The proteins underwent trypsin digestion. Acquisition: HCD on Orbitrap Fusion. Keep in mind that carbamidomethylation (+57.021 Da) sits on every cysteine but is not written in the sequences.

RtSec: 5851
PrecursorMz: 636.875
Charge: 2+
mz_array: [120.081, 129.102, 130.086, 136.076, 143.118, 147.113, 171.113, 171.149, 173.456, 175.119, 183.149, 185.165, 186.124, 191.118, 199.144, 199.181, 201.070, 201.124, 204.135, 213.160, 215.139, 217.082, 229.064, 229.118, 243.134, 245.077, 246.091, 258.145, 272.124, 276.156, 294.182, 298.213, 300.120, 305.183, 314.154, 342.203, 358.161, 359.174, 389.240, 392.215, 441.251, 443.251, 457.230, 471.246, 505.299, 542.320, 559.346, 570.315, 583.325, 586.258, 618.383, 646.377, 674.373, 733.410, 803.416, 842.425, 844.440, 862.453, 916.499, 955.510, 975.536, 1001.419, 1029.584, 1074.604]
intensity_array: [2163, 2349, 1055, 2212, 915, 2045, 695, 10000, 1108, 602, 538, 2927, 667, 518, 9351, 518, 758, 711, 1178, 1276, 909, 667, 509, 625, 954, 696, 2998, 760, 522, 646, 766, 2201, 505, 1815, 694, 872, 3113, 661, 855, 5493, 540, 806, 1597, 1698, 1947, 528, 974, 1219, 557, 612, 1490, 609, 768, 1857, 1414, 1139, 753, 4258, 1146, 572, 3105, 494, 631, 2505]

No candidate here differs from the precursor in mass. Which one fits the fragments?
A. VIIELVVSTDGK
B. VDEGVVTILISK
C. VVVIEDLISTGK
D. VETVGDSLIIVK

VVVIEDLISTGK, candidate C. Matching b and y ions: 3 for A, 1 for B, 12 for C and 2 for D.

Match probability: 99%
Ions assigned:
- y(1), 147.113
- y(2), 204.135
- y(3), 305.183
- y(4), 392.215
- y(5), 505.299
- y(6), 618.383
- y(7), 733.410
- y(8), 862.453
- y(9), 975.536
- y(10), 1074.604
- b(2), 199.144
- b(3), 298.213
- y(1)-H2O, 129.102
- y(1)-NH3, 130.086
- y(2)-H2O, 186.124
- y(8)-H2O, 844.440
- a(2), 171.149
- int VI-CO, 185.165
- int IS, 201.124
- int VI, 213.160
- int IE-CO, 215.139
- int ED-CO, 217.082
- int DL, 229.118
- int IE, 243.134
- int ED, 245.077
- int VIE, 342.203
- int IED, 358.161
- int VIED, 457.230
- int IEDL, 471.246